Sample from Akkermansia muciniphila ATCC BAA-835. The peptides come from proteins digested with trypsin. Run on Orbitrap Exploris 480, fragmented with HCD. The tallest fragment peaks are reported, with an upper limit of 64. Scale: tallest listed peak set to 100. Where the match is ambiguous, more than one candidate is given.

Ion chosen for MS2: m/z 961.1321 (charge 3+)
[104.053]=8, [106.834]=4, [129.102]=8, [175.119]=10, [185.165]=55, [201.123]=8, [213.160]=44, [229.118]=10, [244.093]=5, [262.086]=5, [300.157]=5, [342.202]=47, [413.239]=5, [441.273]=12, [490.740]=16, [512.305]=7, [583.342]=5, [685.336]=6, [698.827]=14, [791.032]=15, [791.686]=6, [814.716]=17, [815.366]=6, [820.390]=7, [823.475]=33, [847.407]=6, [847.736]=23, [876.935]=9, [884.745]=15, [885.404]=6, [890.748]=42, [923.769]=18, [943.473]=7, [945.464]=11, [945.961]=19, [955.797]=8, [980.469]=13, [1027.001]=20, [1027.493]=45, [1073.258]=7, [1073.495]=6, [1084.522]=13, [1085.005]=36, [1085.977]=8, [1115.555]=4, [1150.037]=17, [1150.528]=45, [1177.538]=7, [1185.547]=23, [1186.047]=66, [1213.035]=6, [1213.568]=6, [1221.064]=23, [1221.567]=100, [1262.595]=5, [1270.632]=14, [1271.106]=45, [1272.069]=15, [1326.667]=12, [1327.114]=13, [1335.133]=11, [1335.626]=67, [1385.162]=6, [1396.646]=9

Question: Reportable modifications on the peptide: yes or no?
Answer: No reportable modification.

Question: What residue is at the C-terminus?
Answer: R, arginine.

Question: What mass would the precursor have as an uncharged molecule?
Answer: 2880.374 Da, where the mass equals 3 times (m/z − 1.00728).

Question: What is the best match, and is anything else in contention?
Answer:
1) LVEVAAMDYHLKDMGIDMAGEFNRR (0.99)

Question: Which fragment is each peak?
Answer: 175.119 y1; 980.469 y8; 490.740 y8^2+; 1396.646 y12; 698.827 y12^2+; 820.390 y14^2+; 876.935 y15^2+; 945.464 y16^2+; 1027.001 y17^2+; 1084.522 y18^2+; 1150.037 y19^2+; 1185.547 y20^2+; 1221.064 y21^2+; 847.407 y22^3+; 1335.133 y23^2+; 213.160 b2; 342.202 b3; 441.273 b4; 512.305 b5; 583.342 b6; 185.165 a2; 300.157 int EVA; 104.053 imm(M); 945.961 y16^2+ isotope